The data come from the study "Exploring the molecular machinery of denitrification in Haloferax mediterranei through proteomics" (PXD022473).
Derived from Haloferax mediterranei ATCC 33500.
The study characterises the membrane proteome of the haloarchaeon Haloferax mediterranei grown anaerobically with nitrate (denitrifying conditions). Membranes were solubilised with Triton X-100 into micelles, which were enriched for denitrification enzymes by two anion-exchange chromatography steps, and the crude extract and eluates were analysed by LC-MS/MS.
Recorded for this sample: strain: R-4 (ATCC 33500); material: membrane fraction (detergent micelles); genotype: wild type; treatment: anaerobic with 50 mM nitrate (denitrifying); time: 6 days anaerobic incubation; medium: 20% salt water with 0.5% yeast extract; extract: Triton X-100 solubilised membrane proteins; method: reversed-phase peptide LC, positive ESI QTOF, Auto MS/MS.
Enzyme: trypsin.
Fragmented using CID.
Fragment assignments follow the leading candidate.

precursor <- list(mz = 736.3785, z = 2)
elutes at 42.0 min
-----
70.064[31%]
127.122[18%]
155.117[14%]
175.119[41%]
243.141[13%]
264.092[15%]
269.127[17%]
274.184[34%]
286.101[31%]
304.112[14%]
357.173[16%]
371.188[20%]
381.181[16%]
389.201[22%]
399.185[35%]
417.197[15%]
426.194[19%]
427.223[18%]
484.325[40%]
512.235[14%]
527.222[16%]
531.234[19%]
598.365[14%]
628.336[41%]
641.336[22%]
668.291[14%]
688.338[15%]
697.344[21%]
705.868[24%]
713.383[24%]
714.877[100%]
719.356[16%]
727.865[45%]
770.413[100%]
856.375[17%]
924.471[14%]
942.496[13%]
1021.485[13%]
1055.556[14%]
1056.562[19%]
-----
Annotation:
y1: 175.119
y2: 274.184
y4: 484.325
y5: 598.365
y6: 713.383
y7: 770.413
y9: 1055.556
y11^2: 628.336
b3: 304.112
b4: 417.197
b5: 531.234
b3-H2O: 286.101
b4-H2O: 399.185
b8-H2O: 856.375
a4: 389.201
p-NH3^2: 727.865
immonium P: 70.064
Peptide: ESSLNK[+43.0058]GDNPIVR (confidence 90%)
Modified residues: carbamylation on K6
Mass error: -0.2 ppm
Backbone bonds with an ion: 10 of 12
Taxon: Haloferax mediterranei
Neutral mass: 1470.742 Da
Order not shown by the fragments: E1-S2, P10-I11